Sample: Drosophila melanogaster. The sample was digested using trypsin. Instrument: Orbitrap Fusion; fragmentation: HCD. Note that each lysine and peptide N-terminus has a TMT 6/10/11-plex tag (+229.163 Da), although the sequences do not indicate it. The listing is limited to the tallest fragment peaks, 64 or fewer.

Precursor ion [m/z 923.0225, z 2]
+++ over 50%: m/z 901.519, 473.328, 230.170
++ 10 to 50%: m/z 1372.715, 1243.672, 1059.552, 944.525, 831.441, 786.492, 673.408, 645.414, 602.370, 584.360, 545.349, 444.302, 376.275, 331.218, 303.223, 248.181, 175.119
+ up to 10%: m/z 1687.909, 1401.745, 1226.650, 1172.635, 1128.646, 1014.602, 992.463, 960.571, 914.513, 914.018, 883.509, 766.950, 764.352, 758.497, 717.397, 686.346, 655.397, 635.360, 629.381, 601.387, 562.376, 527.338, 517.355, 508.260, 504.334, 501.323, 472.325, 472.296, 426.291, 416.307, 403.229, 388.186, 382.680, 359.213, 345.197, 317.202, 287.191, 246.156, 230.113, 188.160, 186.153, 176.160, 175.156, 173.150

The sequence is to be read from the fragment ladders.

The precursor's neutral mass is 1844.030 Da, given m/z 923.0225 and charge 2+.

y series, read from the C-terminus, beginning at water plus a proton (19.018):
y1 376.275: +357.257 = K(+229.16)
y2 473.328: +97.053 = P
y3 602.370: +129.042 = E
y4 717.397: +115.027 = D
y5 831.441: +114.044 = N
y6 944.525: +113.084 = L/I
y7 1059.552: +115.027 = D
y8 1172.635: +113.083 = L/I
y10 1401.745: +229.110 = possibly Q + T (order not shown)
Step from the last y ion to MH+: 443.29 = possibly L/I + T, after taking off the terminal +229.16 (order not shown)

b-ion series, N-terminus onward, starting at 1.007 (a proton):
b1 331.218: +330.211 = T with the terminal +229.16
b2 444.302: +113.084 = L/I
b3 545.349: +101.047 = T
b4 673.408: +128.059 = Q
b5 786.492: +113.084 = L/I
b6 901.519: +115.027 = D
b7 1014.602: +113.083 = L/I
b8 1128.646: +114.044 = N
b9 1243.672: +115.026 = D
b10 1372.715: +129.043 = E
From the end of the b ladder to the whole peptide (MH+, less water): 454.31 = possibly K(+229.16) + P (order not shown)

Matched to TLTQIDINDEPK, 1844.030 Da calc. The mass differences alone cannot distinguish L from I.

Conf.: almost certain
Explained peaks:
- tag ion, 230.170
- y2, 473.328
- b6, 901.519
- b4, 673.408
- b1, 331.218
- y1, 376.275
- y3, 602.370
- b2, 444.302
- y3-H2O, 584.360
- b3, 545.349
- b9, 1243.672
- b5, 786.492
- y5, 831.441
- y6, 944.525
- y7, 1059.552
- a1, 303.223
- a4, 645.414
- b10, 1372.715
- b7, 1014.602
- b4-H2O, 655.397
- a2, 416.307
- y4, 717.397
- precursor-NH3++, 914.513
- y8, 1172.635
- a5, 758.497
- b3-H2O, 527.338
- b8, 1128.646
- precursor-H2O++, 914.018
- internal TQ, 230.113
- y10, 1401.745
- b2-H2O, 426.291
- b9-NH3, 1226.650
- b6-H2O, 883.509
- a3, 517.355